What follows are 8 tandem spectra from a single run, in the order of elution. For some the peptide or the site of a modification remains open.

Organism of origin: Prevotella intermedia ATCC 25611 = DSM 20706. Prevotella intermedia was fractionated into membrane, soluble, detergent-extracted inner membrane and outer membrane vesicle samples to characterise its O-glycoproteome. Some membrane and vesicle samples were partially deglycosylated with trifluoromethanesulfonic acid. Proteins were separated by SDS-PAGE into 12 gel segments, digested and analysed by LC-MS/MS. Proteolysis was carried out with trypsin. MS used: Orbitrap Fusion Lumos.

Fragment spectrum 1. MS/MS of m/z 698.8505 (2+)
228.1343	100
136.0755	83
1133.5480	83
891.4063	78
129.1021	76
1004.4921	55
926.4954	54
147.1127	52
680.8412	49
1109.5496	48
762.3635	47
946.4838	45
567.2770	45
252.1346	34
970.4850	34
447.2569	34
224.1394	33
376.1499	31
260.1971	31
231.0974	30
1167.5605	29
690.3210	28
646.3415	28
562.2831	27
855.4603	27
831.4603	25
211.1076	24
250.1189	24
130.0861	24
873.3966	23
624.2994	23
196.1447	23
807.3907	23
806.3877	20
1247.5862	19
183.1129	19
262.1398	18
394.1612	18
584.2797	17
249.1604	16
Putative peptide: no confident match
Measured neutral mass: 1395.686 Da

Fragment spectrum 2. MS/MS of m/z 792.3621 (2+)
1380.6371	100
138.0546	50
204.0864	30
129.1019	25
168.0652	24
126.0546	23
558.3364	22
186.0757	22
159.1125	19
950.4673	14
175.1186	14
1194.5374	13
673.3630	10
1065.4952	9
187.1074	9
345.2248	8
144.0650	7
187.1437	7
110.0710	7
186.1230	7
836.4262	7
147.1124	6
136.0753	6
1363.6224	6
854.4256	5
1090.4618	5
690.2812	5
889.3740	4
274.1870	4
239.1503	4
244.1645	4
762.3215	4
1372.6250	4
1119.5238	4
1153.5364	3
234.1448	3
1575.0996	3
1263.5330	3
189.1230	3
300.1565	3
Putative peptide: KNM(ox)EDMRNSSIDK - strong
Molecular formula: C61H106N20O25S2
Protein: Uncharacterized protein (CUC04_09465, A0A2G9ICW3)
Species: Prevotella intermedia
Measured neutral mass: 1582.710 Da
Explained peaks: 129.1019 y1-H2O, 147.1124 y1, 950.4673 y8, 1065.4952 y9, 1194.5374 y10

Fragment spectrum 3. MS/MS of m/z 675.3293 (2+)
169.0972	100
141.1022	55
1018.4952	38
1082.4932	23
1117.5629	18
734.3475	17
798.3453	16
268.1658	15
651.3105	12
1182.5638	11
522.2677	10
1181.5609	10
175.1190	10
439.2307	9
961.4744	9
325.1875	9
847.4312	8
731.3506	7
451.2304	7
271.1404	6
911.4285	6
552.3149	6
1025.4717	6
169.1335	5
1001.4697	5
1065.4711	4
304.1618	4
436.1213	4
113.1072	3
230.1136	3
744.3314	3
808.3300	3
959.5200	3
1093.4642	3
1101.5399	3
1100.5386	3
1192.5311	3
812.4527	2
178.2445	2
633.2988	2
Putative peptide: not identified
Measured neutral mass: 1348.644 Da

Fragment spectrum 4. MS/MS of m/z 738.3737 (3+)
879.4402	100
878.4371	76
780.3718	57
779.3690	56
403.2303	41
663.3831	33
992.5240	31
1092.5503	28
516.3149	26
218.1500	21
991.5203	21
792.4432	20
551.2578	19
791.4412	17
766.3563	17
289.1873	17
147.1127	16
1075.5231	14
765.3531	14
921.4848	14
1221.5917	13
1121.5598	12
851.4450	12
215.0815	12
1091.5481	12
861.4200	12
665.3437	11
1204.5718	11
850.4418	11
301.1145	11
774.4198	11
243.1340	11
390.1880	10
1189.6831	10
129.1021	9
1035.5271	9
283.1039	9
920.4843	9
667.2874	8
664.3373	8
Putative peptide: unidentified
Measured neutral mass: 2212.099 Da
A peptide near this m/z would explain some peaks: LGEHNIDVLEGNEQFINAAK (3+, m/z 737.71): 147.1127 y1, 218.1500 y2, 289.1873 y3, 403.2303 y4, 516.3149 y5, 551.2578 b5, 663.3831 y6, 664.3373 b6, 779.3690 b7, 791.4412 y7, 878.4371 b8, 920.4843 y8, 991.5203 b9, 1091.5481 y10

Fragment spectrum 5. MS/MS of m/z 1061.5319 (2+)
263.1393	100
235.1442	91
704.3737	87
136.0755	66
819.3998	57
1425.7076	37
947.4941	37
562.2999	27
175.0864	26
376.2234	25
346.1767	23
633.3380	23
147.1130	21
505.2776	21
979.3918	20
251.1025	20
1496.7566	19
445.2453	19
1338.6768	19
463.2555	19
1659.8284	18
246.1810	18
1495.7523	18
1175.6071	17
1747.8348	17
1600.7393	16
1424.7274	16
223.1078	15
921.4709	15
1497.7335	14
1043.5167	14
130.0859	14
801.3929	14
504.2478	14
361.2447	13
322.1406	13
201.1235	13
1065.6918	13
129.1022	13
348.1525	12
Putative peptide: not identified
Measured neutral mass: 2121.049 Da

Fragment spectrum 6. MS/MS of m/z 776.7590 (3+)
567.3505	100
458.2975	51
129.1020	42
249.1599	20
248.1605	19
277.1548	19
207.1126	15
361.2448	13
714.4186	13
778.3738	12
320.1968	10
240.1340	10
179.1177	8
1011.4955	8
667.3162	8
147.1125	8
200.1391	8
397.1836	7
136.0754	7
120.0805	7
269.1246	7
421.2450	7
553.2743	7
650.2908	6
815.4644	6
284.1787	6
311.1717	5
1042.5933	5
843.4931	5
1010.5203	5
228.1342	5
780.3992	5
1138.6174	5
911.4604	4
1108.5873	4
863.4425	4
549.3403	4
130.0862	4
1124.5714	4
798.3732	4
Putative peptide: not identified
Measured neutral mass: 2327.255 Da

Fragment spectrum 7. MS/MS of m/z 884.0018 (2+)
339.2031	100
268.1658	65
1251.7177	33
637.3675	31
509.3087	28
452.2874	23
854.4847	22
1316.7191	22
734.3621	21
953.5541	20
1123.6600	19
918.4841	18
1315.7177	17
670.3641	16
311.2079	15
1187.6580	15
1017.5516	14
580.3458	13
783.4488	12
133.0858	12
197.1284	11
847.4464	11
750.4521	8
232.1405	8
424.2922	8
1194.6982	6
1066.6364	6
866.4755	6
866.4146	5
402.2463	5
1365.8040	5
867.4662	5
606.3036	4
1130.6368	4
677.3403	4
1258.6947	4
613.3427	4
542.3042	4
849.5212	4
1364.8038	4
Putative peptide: unknown
Measured neutral mass: 1765.989 Da

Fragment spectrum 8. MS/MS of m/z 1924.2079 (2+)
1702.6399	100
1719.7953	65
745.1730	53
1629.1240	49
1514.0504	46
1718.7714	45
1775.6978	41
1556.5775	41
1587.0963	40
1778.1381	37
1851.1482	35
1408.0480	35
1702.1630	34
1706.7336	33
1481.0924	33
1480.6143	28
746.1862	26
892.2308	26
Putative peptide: no reliable match
Measured neutral mass: 3846.401 Da